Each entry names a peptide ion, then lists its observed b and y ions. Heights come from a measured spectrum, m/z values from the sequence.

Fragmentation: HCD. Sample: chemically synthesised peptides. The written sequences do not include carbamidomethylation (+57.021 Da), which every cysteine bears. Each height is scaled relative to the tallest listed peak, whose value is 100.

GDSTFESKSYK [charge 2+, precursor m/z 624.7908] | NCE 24
(147.113 12) "y1+"
(173.056 6) "b2+"
(260.088 5) "b3+"
(310.176 5) "y2+"
(361.135 4) "b4+"
(397.208 11) "y3+"
(444.727 5) "y7++"
(495.251 18) "y8++"
(508.204 3) "b5+"
(525.303 4) "y4+"
(538.767 100) "y9++"
(596.280 9) "y10++"
(612.335 22) "y5+"
(637.246 4) "b6+"
(724.278 2) "b7+"
(741.378 30) "y6+"
(852.373 3) "b8+"
(888.446 41) "y7+"
(939.405 3) "b9+"
(989.494 11) "y8+"
(1076.526 7) "y9+"
(1102.469 9) "b10+"

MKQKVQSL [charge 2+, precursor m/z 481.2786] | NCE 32
(132.102 47) "y1+"
(219.134 64) "y2+"
(260.143 41) "b2+"
(347.193 15) "y3+"
(388.201 29) "b3+"
(415.758 52) "y7++"
(574.356 45) "y5+"
(615.365 23) "b5+"
(702.414 100) "y6+"
(743.423 26) "b6+"
(830.509 56) "y7+"

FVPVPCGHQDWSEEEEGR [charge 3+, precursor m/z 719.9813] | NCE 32
(232.140 3) "y2+"
(247.144 6) "b2+"
(361.183 2) "y3+"
(490.226 2) "y4+"
(619.268 4) "y5+"
(701.287 4) "y11++"
(729.798 4) "y12++"
(748.311 2) "y6+"
(809.813 8) "y13++"
(835.343 8) "y7+"
(858.339 100) "y14++"
(907.874 5) "y15++"
(956.400 9) "y16++"
(1021.422 10) "y8+"
(1136.449 7) "y9+"
(1264.508 7) "y10+"
(1401.567 2) "y11+"
(1458.588 3) "y12+"
(1715.671 1) "y14+"

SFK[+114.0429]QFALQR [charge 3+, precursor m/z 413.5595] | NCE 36
(175.119 57) "y1+"
(208.634 2) "y3++"
(235.108 20) "b2+"
(303.178 49) "y2+"
(416.262 100) "y3+"
(477.246 20) "b3+"
(487.299 82) "y4+"
(605.304 4) "b4+"
(634.367 51) "y5+"
(762.426 15) "y6+"

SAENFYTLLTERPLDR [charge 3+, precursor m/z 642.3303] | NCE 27
(159.076 37) "b2+"
(175.119 11) "y1+"
(288.119 11) "b3+"
(328.696 1) "y5++"
(393.217 1) "y6++"
(402.162 6) "b4+"
(443.741 8) "y7++"
(500.283 13) "y4+"
(549.230 7) "b5+"
(556.825 14) "y9++"
(607.349 53) "y10++"
(656.384 1) "y5+"
(688.880 100) "y11++"
(762.414 48) "y12++"
(819.436 63) "y13++"
(875.936 15) "b15++"
(883.957 47) "y14++"
(919.476 2) "y15++"

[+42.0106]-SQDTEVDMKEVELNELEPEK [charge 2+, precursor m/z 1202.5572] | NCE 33
(147.113 12) "y1+"
(258.108 3) "b2+"
(276.155 8) "y2+"
(373.135 17) "b3+"
(373.208 100) "y3+"
(474.183 20) "b4+"
(502.251 11) "y4+"
(603.226 13) "b5+"
(615.335 6) "y5+"
(702.294 10) "b6+"
(728.880 1) "y12++"
(744.377 4) "y6+"
(794.400 3) "y13++"
(817.321 3) "b7+"
(851.914 1) "y14++"
(858.420 6) "y7+"
(895.393 2) "b15++"
(901.448 2) "y15++"
(948.362 1) "b8+"
(971.504 6) "y8+"
(1016.493 3) "y17++"
(1100.547 7) "y9+"
(1199.615 6) "y10+"
(1205.499 6) "b10+"
(1304.568 4) "b11+"
(1328.658 8) "y11+"
(1433.610 3) "b12+"
(1456.753 4) "y12+"
(1587.793 3) "y13+"
(1702.820 4) "y14+"
(1801.889 1) "y15+"